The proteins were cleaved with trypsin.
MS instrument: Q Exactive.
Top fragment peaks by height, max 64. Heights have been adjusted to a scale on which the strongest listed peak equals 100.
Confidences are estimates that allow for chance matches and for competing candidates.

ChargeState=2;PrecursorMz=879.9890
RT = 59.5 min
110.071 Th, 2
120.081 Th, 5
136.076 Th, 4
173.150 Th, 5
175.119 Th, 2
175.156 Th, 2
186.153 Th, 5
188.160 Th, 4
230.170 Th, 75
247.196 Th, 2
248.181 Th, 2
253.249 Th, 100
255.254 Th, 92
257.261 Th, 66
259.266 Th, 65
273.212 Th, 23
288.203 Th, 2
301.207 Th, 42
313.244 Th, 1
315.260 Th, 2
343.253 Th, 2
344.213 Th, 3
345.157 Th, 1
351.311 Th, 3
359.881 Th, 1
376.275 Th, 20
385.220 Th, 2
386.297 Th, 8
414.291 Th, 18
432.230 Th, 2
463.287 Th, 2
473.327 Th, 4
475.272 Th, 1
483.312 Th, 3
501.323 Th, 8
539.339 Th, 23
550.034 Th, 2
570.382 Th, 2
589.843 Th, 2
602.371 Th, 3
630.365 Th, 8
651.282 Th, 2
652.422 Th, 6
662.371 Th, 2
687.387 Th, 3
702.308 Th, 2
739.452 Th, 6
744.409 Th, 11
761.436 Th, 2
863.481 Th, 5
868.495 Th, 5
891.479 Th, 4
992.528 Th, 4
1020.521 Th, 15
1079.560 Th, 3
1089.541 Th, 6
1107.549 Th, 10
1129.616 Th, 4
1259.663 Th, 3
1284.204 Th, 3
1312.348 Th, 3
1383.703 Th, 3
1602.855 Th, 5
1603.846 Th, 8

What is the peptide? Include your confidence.
(tmt)-AISEGGFESLYK(tmt) - 0.99

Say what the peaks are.
376.275,y(1)
539.339,y(2)
652.422,y(3)
739.452,y(4)
868.495,y(5)
1129.616,y(8)
301.207,b(1)
414.291,b(2)
501.323,b(3)
630.365,b(4)
687.387,b(5)
744.409,b(6)
891.479,b(7)
1020.521,b(8)
1107.549,b(9)
1383.703,b(11)
483.312,b(3)-H2O
1089.541,b(9)-H2O
273.212,a(1)
386.297,a(2)
473.327,a(3)
602.371,a(4)
863.481,a(7)
992.528,a(8)
1079.560,a(9)
120.081,F immonium
136.076,Y immonium
230.170,cleaved tag